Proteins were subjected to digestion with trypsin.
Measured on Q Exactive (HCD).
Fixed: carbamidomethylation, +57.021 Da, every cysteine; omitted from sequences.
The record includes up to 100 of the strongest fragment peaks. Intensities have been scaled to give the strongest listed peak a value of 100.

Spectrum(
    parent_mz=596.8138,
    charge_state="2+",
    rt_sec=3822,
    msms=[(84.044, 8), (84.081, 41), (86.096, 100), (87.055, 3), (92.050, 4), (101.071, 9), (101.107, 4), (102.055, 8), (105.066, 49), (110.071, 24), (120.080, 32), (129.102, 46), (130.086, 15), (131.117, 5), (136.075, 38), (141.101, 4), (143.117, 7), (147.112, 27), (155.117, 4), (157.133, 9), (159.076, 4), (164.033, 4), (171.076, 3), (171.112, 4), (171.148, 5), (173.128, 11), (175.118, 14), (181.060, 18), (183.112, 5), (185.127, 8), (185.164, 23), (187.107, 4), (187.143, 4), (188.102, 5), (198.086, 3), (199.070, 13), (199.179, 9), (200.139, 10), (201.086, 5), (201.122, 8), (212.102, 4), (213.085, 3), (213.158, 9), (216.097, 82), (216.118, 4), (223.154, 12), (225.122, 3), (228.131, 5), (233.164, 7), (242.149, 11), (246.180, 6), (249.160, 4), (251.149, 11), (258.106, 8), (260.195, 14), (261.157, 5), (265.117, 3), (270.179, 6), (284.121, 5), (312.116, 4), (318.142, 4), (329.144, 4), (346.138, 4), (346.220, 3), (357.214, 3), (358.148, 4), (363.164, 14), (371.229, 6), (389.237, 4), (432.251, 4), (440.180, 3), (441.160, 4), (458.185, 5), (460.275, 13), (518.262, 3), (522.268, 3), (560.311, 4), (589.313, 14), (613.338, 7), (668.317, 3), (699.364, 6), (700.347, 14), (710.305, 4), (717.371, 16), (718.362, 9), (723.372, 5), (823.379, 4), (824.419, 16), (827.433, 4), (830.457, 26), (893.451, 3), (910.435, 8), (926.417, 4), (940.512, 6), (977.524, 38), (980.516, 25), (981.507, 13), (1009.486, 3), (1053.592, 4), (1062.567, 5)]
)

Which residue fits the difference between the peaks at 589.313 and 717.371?
The interval measures 128.058 and matches glutamine (Q), residue mass 128.059.

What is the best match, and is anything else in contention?
* SQFLQEAEIK (very strong)

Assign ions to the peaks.
mz,ion
84.044,imm E-H2O
84.081,imm K-NH3
86.096,imm L/I
101.071,imm Q
101.107,imm K
102.055,imm E
120.080,imm F
129.102,y1-H2O
130.086,y1-NH3
147.112,y1
188.102,a2
198.086,b2-H2O
199.070,b2-NH3
216.097,b2
260.195,y2
329.144,QEA internal
346.138,b3-NH3
363.164,b3
371.229,y3-H2O
389.237,y3
458.185,QEAE internal
460.275,y4
518.262,FLQE internal
589.313,y5
699.364,y6-H2O
700.347,y6-NH3
717.371,y6
830.457,y7
977.524,y8